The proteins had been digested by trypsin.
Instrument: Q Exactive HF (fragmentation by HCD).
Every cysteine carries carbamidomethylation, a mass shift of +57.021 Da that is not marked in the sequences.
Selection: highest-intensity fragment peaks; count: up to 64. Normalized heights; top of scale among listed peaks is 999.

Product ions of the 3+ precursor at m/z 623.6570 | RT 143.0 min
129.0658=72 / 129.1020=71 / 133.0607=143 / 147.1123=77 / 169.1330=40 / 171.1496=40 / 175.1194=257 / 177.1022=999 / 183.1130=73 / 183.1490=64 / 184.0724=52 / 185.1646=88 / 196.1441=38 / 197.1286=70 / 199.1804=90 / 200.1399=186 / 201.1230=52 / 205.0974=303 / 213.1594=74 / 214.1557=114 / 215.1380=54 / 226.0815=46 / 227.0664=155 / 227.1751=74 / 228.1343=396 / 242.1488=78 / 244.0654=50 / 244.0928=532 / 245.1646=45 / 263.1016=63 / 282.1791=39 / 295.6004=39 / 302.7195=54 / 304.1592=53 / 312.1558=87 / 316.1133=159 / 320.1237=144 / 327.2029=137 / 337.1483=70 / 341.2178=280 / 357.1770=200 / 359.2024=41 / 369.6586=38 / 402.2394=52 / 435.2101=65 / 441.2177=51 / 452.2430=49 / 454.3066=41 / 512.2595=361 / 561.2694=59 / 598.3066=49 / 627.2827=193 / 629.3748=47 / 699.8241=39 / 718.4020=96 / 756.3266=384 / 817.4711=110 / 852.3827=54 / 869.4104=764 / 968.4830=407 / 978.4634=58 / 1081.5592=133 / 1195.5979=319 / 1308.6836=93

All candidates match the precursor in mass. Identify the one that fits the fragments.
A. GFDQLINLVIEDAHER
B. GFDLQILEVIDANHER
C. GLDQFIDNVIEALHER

A, that is, GFDQLINLVIEDAHER. b and y ion matches: 16 for A, 9 for B and 7 for C.

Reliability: 99%
Peak identities: 175.1194: y1; 177.1022: a2; 185.1646: int. LV-CO; 199.1804: int. LI-CO; 200.1399: int. IN-CO; 205.0974: b2; 213.1594: int. LV; 214.1557: int. QL-CO; 227.1751: int. LI; 228.1343: int. IN; 242.1488: int. QL; 244.0928: int. DQ; 263.1016: int. FD; 304.1592: y2; 316.1133: int. EDA; 320.1237: b3; 327.2029: int. NLV; 341.2178: int. LIN; 357.1770: int. DQL; 369.6586: y6-H2O^2; 435.2101: y7^2; 441.2177: y3; 512.2595: y4; 561.2694: b5; 598.3066: y10^2; 627.2827: y5; 756.3266: y6; 852.3827: y7-NH3; 869.4104: y7; 968.4830: y8; 1081.5592: y9; 1195.5979: y10; 1308.6836: y11